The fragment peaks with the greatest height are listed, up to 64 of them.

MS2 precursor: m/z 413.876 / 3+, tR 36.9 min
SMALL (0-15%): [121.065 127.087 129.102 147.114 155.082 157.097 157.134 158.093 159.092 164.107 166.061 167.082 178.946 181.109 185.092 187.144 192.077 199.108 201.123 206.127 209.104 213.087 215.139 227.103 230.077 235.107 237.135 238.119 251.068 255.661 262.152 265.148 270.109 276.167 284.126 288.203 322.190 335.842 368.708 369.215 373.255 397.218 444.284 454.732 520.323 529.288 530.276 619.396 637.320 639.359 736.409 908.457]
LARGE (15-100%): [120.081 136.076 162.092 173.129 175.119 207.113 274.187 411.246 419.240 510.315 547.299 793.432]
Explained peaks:
ion	m/z
y(1) +R	175.119
y(2) +V	274.187
y(3) +H	411.246
y(3)²⁺	206.127
y(4) +V	510.315
y(4)²⁺	255.661
y(5) +E	639.359
y(6) +P	736.409
y(6)²⁺	368.708
y(7) +G	793.432
y(7)²⁺	397.218
y(8) +D	908.457
y(8)²⁺	454.732
y(9)³⁺ +P	335.842
b(2) +FS	235.107
y(1)-NH3	158.093
a(2)	207.113
internal-GP-CO	127.087
internal-GP	155.082
internal-SP-CO	157.097
internal-SP-H2O	167.082
internal-SP	185.092
internal-PE-CO	199.108
internal-PD	213.087
internal-PE	227.103
internal-VH	237.135
internal-PDG	270.109
internal-GPE	284.126
imm. F	120.081
Suggested sequence: FSPDGPEVHVR, probability 99%
Mods: none
Theoretical neutral mass: 1238.6044 Da
Share of listed intensity explained: 57%
Bond coverage: 9 of 10
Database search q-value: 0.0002
Source protein: Uncharacterized protein (PTSG_03004, F2U3Z6)
Residues: 231-241
Organism: Salpingoeca rosetta
Precursor neutral mass: 1238.606 Da
Residues the ladder does not order: F1-S2

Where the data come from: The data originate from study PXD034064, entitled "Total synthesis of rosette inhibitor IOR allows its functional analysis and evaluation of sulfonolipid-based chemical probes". For digestion, trypsin was used.